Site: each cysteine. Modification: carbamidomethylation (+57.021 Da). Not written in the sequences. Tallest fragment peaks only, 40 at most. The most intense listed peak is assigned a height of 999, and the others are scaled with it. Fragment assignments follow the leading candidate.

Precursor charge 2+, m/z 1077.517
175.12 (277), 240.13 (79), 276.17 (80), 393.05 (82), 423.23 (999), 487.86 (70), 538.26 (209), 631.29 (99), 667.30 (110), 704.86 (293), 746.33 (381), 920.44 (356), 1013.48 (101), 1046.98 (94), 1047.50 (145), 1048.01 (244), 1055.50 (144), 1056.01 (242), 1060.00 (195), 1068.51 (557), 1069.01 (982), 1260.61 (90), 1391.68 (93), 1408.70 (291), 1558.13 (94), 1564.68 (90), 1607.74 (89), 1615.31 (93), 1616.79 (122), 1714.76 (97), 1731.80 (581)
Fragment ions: 423.23 -> y3; 1069.01 -> precursor-NH3++; 1731.80 -> b15; 1068.51 -> precursor-H2O++; 746.33 -> b7; 920.44 -> y15++; 704.86 -> y11++; 1408.70 -> y11; 175.12 -> y1; 538.26 -> y4; 1616.79 -> b14; 667.30 -> y5; 1013.48 -> y17++; 1714.76 -> b15-NH3; 1391.68 -> y11-NH3; 1607.74 -> y13-NH3; 276.17 -> y2
Candidate peptides:
  KGESQTDIEITREEDFTR - probable, 90%
Precursor neutral mass: 2153.019 Da

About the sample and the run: Sample organism: Homo sapiens. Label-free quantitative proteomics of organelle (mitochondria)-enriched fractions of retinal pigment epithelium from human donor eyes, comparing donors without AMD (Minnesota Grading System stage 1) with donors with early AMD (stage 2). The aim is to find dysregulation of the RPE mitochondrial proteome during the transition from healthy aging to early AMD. Conditions of this sample: material: retinal pigment epithelium, organelle-enriched fraction; clinical group: early AMD (Minnesota Grading System stage 2). Proteins were digested with trypsin. The experiment used Orbitrap Fusion Lumos as its mass spectrometer.